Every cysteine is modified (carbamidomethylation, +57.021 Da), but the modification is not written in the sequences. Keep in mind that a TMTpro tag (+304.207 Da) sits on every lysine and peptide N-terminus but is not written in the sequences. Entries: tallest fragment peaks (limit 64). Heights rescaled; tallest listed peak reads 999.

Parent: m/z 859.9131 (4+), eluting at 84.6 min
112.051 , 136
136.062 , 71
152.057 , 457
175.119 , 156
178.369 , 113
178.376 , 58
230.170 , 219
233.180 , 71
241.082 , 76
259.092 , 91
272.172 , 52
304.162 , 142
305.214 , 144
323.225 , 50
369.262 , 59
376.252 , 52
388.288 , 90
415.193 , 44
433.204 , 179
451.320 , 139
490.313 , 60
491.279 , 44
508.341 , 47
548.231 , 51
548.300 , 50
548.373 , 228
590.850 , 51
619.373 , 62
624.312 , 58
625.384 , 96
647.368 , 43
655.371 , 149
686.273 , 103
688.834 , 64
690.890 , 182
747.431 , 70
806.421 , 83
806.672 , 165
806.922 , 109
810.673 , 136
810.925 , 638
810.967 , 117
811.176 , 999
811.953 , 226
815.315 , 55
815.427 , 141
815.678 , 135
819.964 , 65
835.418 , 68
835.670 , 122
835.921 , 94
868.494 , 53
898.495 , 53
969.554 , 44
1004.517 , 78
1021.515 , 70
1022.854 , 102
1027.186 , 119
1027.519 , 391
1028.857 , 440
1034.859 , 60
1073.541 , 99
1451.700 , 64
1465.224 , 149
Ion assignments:
175.119 y1
304.162 y2
433.204 y3
548.231 y4
369.262 b1^2
490.313 b4^2
590.850 b6^2
655.371 b7^2
690.890 b8^2
747.431 b9^2
811.953 b10^2
868.494 b11^2
415.193 y3-H2O
835.418 parent-H3PO4^4
305.214 cleaved tag
835.670 parent-H3PO4^4 iso1
835.921 parent-H3PO4^4 iso2
Proposed peptide: KGGQSNEALELEEKES(ph)S(ph)DEER, probability 99%
PTMs: phosphorylation on S16 and phosphorylation on S17; Formula: C118[13C]21H231N31[15N]6O58P2; Monoisotopic mass: 3435.6266 Da; Backbone bonds with an ion: 12 of 20; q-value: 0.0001; Source protein: Small integral membrane protein 24 (Smim24, Q0VG18); Residues: 94-114; Taxon: Mus musculus; Observed mass: 3435.623 Da

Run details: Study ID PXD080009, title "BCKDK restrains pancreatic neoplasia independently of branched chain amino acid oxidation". Biological source: Mus musculus. The sample: material: pancreas tissue; extract: phosphopeptide enrichment (Fe-NTA). Digested with trypsin. Instrument and fragmentation method: Orbitrap Fusion Lumos, HCD.